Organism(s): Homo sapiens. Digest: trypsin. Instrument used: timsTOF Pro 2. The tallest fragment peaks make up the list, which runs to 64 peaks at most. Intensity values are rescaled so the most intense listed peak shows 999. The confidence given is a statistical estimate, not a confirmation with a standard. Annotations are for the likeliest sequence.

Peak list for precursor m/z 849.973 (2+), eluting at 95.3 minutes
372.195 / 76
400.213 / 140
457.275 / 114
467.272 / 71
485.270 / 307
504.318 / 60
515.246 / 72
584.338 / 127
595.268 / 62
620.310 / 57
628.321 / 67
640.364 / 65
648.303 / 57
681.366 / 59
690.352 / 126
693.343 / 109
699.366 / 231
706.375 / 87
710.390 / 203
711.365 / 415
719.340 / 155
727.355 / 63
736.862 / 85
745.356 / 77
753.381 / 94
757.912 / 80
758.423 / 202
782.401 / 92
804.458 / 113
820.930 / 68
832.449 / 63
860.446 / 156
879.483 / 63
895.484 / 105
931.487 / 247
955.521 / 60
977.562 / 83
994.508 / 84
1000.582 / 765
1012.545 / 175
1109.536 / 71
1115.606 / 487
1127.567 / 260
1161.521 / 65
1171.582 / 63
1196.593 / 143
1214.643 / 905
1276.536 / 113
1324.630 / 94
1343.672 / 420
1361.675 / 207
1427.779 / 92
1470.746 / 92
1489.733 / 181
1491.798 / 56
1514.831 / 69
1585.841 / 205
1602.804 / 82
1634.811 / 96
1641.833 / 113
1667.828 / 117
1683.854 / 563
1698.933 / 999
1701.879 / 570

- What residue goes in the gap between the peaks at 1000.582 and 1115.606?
  The two peaks differ by 115.024; this matches aspartate (D), residue mass 115.027.

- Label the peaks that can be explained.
  y4 = 504.32, y7 +NSV = 804.46, y9 +PV = 1000.58, y10 +D = 1115.61, y14 = 1427.78, y15 +S = 1514.83, y15++ = 757.91, y16 +A = 1585.84, b6 = 485.27, b7 +V = 584.34, b8 +D = 699.37, b10 +PV = 895.48, a6 = 457.28, parent = 1698.93

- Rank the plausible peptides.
  IASGGVVDPVNSVFLPK - firm, 99%

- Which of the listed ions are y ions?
  y4, y7, y9, y10, y14, y15 and y16.

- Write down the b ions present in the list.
  b6, b7, b8 and b10.

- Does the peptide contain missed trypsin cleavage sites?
  None were missed.